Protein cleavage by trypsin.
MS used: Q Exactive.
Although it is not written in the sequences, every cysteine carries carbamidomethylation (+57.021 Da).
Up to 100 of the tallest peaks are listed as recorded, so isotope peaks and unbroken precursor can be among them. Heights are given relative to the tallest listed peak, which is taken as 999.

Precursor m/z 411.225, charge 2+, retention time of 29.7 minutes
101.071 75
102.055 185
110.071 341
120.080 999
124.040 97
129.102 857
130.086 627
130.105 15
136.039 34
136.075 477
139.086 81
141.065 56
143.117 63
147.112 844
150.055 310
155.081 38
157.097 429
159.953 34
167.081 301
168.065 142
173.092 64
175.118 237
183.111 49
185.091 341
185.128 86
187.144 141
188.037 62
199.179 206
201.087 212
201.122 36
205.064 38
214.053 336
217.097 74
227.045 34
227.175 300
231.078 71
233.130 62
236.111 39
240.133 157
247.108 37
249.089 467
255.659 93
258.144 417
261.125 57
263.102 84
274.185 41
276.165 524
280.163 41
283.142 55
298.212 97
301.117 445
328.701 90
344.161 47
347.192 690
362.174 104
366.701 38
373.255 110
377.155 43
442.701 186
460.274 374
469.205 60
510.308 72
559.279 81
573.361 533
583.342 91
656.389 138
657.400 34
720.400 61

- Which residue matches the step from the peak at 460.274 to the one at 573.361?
  Between the peaks lies a gap of 113.087, matching leucine or isoleucine (L/I), for which the residue mass is 113.084.

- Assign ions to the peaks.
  [(129.10, "y1-H2O+"), (147.11, "y1+"), (347.19, "y3+"), (130.09, "y1-NH3+"), (573.36, "y5+"), (249.09, "b2+"), (258.14, "y2-H2O+"), (460.27, "y4+"), (185.09, "b2-CH4SO+"), (102.06, "immonium E"), (362.17, "b3+"), (298.21, "internal-LLA"), (231.08, "b2-H2O+"), (720.40, "y6+"), (344.16, "b3-H2O+"), (130.11, "y1-H2O+ 13C")]

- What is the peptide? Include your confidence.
  TM[+15.9949]LLAEK 95%

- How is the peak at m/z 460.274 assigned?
  Identity of m/z 460.274: y4+ - the last 4 residues (LAEK), charge 1+.

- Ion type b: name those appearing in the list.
  b2 and b3.